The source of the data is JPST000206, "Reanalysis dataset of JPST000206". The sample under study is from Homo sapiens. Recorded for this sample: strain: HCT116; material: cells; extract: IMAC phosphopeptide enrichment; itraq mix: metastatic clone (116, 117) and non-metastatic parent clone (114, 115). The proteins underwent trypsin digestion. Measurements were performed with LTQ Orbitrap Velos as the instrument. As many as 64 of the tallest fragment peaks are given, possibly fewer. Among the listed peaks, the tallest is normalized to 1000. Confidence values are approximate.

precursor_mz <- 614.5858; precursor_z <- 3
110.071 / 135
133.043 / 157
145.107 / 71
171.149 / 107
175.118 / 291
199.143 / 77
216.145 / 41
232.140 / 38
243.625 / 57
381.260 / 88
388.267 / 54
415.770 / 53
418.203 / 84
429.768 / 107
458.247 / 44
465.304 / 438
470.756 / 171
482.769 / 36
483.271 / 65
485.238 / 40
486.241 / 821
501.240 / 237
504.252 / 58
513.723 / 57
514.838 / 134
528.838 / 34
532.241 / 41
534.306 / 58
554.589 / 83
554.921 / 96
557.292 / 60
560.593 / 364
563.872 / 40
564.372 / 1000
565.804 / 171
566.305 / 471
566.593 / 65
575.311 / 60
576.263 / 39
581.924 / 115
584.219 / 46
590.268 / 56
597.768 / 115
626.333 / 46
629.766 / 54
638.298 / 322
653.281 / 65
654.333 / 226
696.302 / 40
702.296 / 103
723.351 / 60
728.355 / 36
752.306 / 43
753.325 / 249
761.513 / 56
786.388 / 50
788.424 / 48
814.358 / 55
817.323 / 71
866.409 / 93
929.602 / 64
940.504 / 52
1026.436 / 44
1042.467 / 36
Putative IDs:
1) [+144.1021]-SGS[+79.9663]QPAC[+57.0215]LDHM[+15.9949]QDR, leaning
2) [+144.1021]-S[+79.9663]GSQPAC[+57.0215]LDHM[+15.9949]QDR, doubtful
Too few site-determining ions to place the modification firmly.
Annotation for the first candidate:
486.241 b4-H3PO4
638.298 y5-CH4SO
175.118 y1
753.325 y6-CH4SO
501.240 y4-CH4SO
654.333 b6-H3PO4
133.043 imm(C(cam))
110.071 imm(H)
581.924 p-H3PO4+++
597.768 y10-CH4SO++
702.296 y5
866.409 y7-CH4SO
418.203 y3
145.107 intact tag
817.323 y6
590.268 b10-H3PO4++
814.358 b7-H3PO4
629.766 y10++
584.219 b4
1026.436 y8-CH4SO
752.306 b6
232.140 b1
1042.467 b9-H3PO4